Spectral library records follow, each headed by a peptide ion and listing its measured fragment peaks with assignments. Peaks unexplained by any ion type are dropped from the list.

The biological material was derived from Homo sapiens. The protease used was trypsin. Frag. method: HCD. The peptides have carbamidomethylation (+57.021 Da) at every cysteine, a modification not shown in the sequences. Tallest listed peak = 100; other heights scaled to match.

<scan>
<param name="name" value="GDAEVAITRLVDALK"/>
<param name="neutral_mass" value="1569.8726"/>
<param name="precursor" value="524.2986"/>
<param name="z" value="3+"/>
<mz>102.055 129.102 130.087 145.061 147.113 159.077 173.056 173.092 187.071 201.087 216.098 244.093 260.197 300.155 331.234 355.125 373.137 446.261 458.284 514.826 550.346 599.880 655.398 664.402 699.920</mz>
<intensity>8 28 27 20 50 10 33 13 8 37 9 27 10 10 31 12 10 7 8 24 80 100 14 49 50</intensity>
<ion>"imm. E" "y1-H2O+" "y1-NH3+" "a2+" "y1+" "int(DA-CO)" "b2+" "int(AE-CO)" "int(DA)" "int(AE)" "a3+" "b3+" "y2+" "int(AEV)" "y3+" "b4-H2O+" "b4+" "y4+" "y8++" "y9++" "y10++" "y11++" "y12-H2O++" "y12++" "y13++"</ion>
</scan>
Match confidence: 99%

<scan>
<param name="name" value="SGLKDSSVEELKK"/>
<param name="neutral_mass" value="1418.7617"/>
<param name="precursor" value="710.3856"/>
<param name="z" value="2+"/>
<mz>129.102 130.086 147.112 242.186 258.144 275.205 388.291 501.266 517.335 581.818 638.362 701.384 774.398 885.422 903.443 919.501 1016.531 1032.484 1034.531 1145.567 1162.632 1163.639</mz>
<intensity>100 4 13 15 3 20 15 17 6 27 15 31 6 4 6 20 5 18 59 26 13 15</intensity>
<ion>"y1-H2O+" "y1-NH3+" "y1+" "int(LK)" "b3+" "y2+" "y3+" "b5+" "y4+" "y10++" "y11++" "p-H2O++" "b8+" "b9-H2O+" "b9+" "y8+" "y9-H2O+" "b10+" "y9+" "b11+" "y10+" "y10+ iso1"</ion>
</scan>
Match confidence: 99%

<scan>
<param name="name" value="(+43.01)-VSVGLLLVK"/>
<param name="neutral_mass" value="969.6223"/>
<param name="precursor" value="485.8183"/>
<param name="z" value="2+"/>
<mz>115.087 129.102 130.086 143.081 147.113 159.113 169.097 187.108 212.103 227.175 230.113 244.129 246.181 270.181 284.197 311.171 329.182 357.213 359.265 383.265 386.203 397.281 472.349 499.287 585.434 642.455 741.523 828.555</mz>
<intensity>100 4 6 50 14 17 5 13 18 4 18 3 14 3 17 10 2 5 15 7 7 12 11 4 7 67 27 72</intensity>
<ion>"a1+" "y1-H2O+" "y1-NH3+" "b1+" "y1+" "int(SV-CO)" "int(SV-H2O)" "int(SV)" "b2-H2O+" "int(LL)" "b2+" "int(SVG)" "y2+" "int(VGL)" "int(GLL)" "b3-H2O+" "b3+" "int(SVGL)" "y3+" "int(VGLL)" "b4+" "int(GLLL)" "y4+" "b5+" "y5+" "y6+" "y7+" "y8+"</ion>
</scan>
Match confidence: 99%

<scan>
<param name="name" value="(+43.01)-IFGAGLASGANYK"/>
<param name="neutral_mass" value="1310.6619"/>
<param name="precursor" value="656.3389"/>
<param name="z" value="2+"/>
<mz>120.081 129.102 130.086 136.076 147.113 157.097 205.096 242.148 272.158 276.133 304.165 310.175 333.154 361.185 407.190 424.219 432.223 489.238 552.278 639.307 710.346 880.449 1008.497</mz>
<intensity>71 100 6 11 20 46 22 5 6 4 29 13 12 47 4 14 13 20 5 32 32 21 14</intensity>
<ion>"imm. F" "a1+" "y1-NH3+" "imm. Y" "y1+" "b1+" "int(FG)" "int(AGL)" "int(LAS)" "int(FGA)" "b2+" "y2+" "int(FGAG)" "b3+" "y3-NH3+" "y3+" "b4+" "b5+" "y5+" "y6+" "y7+" "y9+" "y11+"</ion>
</scan>
Match confidence: 99%

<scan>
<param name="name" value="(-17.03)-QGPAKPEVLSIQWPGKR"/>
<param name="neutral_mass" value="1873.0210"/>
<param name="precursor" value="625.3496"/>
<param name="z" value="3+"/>
<mz>155.081 159.091 173.128 175.119 183.113 201.123 226.155 227.102 229.147 266.113 326.170 360.234 439.255 440.260 457.287 622.356 643.368 691.340 754.402 771.425 790.408 884.510 903.489 971.540 972.521 990.521</mz>
<intensity>12 38 14 24 8 9 12 10 9 21 15 8 11 14 100 10 57 25 17 58 39 16 11 42 21 15</intensity>
<ion>"int(GP)" "imm. W" "int(LS-CO)" "y1+" "int(LS-H2O)" "int(LS)" "int(KP)" "int(PE)" "y4++" "b3+" "int(PEV)" "y3+" "int(PEVL)" "y4-NH3+" "y4+" "int(PAKPEV)" "y5+" "b7+" "y6-NH3+" "y6+" "b8+" "y7+" "b9+" "y8+" "b10-H2O+" "b10+"</ion>
</scan>
Match confidence: 99%